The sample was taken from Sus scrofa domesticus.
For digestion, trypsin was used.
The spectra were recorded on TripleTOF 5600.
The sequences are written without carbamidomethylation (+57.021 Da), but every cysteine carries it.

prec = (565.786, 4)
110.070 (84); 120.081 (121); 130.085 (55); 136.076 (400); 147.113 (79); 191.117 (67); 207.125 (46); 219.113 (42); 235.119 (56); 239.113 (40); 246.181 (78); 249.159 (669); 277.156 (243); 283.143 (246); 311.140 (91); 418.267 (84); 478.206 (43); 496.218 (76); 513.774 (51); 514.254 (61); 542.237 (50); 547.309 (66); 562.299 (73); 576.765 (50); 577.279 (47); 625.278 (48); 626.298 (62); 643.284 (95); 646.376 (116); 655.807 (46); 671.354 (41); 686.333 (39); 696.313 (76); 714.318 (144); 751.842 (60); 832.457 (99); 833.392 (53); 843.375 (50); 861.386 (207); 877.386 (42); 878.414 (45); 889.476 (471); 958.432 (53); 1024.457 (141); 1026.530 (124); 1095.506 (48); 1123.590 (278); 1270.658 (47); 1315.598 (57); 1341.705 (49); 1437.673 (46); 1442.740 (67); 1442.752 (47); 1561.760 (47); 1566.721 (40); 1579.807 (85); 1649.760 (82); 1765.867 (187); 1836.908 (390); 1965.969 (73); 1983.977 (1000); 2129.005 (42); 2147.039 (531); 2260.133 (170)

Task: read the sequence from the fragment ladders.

Precursor m/z 565.786 at 4+ works out to 2259.115 Da neutral mass.

y series, C-terminal end first, starting from the mass of water plus a proton (19.018):
y1 147.113: +128.095 = K
y2 246.181: +99.068 = V
y4 418.267: +172.086 = perhaps A + T (order unknown)
y5 547.309: +129.042 = E
y6 646.376: +99.067 = V
y7 832.457: +186.081 = W
y8 889.476: +57.019 = G
y9 1026.530: +137.054 = H
y10 1123.590: +97.060 = P
y11 1270.658: +147.068 = F
y12 1341.705: +71.047 = A
y13 1442.740: +101.035 = T
y14 1579.807: +137.067 = H
y? 1765.867: +186.060 = perhaps W, or A + D, or E + G (order unknown)
y? 1836.908: +71.041 = A
y? 1983.977: +147.069 = F
y? 2147.039: +163.062 = Y
The gap from the last y ion to the whole peptide (MH+) is 113.08, which corresponds to L/I

That gives LYFA[186.060 Da]HTAFPHGWVE[172.086 Da]VK; these steps do not settle the rest. Leu and Ile weigh the same, so both are written L.

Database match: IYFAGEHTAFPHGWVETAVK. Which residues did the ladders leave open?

186.060 = GE (calculated 186.064)
172.086 = TA (calculated 172.085)
The whole peptide comes to 2259.111 Da, against 2259.115 measured.

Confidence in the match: 0.99
Peak identities: 1983.977 is y_18; 249.159 is a_2; 2147.039 is y_19; 889.476 is y_8; 136.076 is immonium Y; 1836.908 is y_17; 1123.590 is y_10; 283.143 is internal YF-CO; 277.156 is b_2; 1765.867 is y_16; 2260.133 is parent; 1026.530 is y_9; 120.081 is immonium F; 646.376 is y_6; 832.457 is y_7; 311.140 is internal YF; 1579.807 is y_14; 110.070 is immonium H; 418.267 is y_4; 147.113 is y_1; 246.181 is y_2; 562.299 is y_10 2+; 1965.969 is y_18-H2O; 191.117 is internal FA-CO; 1442.740 is y_13; 547.309 is y_5; 235.119 is internal PH; 130.085 is y_1-NH3; 513.774 is y_9 2+; 1341.705 is y_12; 1270.658 is y_11; 207.125 is internal PH-CO; 219.113 is internal FA; 671.354 is y_12 2+; 239.113 is internal HT; 686.333 is b_12 2+